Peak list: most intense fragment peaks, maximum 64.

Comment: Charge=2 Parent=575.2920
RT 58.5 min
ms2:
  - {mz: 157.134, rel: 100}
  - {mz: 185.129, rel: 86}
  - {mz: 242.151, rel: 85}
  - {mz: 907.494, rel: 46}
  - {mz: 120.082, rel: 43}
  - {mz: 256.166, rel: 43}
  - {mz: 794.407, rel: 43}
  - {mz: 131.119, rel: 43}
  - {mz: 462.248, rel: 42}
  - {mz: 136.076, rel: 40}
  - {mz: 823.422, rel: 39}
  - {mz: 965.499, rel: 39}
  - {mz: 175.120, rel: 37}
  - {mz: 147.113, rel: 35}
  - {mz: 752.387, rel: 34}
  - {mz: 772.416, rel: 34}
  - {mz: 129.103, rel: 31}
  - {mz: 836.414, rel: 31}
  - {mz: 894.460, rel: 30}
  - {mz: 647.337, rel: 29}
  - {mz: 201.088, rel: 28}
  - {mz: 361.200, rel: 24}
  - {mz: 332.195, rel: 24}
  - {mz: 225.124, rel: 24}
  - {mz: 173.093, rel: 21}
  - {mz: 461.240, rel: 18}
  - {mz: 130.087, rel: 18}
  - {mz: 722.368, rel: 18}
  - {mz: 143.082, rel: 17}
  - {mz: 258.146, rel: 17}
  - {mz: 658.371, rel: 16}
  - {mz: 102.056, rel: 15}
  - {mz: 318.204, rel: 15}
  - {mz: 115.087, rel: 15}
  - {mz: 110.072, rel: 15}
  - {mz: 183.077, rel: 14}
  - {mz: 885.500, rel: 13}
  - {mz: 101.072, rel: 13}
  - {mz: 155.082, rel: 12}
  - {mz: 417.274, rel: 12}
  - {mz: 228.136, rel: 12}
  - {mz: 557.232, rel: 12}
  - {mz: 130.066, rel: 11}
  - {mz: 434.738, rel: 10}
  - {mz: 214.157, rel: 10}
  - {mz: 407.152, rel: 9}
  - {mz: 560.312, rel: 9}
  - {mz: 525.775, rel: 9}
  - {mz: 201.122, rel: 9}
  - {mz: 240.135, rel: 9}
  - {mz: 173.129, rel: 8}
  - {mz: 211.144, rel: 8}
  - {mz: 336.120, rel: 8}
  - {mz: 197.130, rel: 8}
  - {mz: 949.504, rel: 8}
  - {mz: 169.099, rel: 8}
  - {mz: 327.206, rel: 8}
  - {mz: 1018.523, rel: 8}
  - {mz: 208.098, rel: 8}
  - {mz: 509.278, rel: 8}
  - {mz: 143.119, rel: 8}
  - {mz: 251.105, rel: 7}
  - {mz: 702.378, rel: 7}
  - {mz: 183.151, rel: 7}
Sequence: EALNM(ox)LTWR 99%
Modified residues: oxidation on M5; Molecular formula: C50H80N14O15S; Calculated mass: 1148.5648 Da; Mass error: +4.0 ppm; Share of listed intensity explained: 20%; Cleavages seen: 6 of 8; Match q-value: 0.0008; Protein: CD109 antigen (CD109, Q6YHK3); Protein positions: 1106-1114; Taxon: Homo sapiens; Order taken from the database: E1-A2, M5-L6
Labelled peaks:
- a1, 102.056
- a2, 173.093
- y1, 175.120
- b2-H2O, 183.077
- b2, 201.088
- y2, 361.200
- y3, 462.248
- y5-CH4SO, 658.371
- y5, 722.368
- y6-CH4SO, 772.416
- y6, 836.414
- y7-CH4SO, 885.500
- y7, 949.504
Looks chimeric with: LQIFSVEGQK (2+, m/z 574.82): y1 147.113, b2 242.151, y3 332.195, y4 461.240, y6 647.337, y7 794.407, y8 907.494

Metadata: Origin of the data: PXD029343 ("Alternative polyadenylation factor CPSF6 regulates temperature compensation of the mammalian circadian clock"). The sample was obtained from Homo sapiens. The sample: strain: U-2 OS; material: cells. The proteins underwent trypsin digestion. Spectra were acquired by HCD fragmentation; the instrument was Q Exactive HF.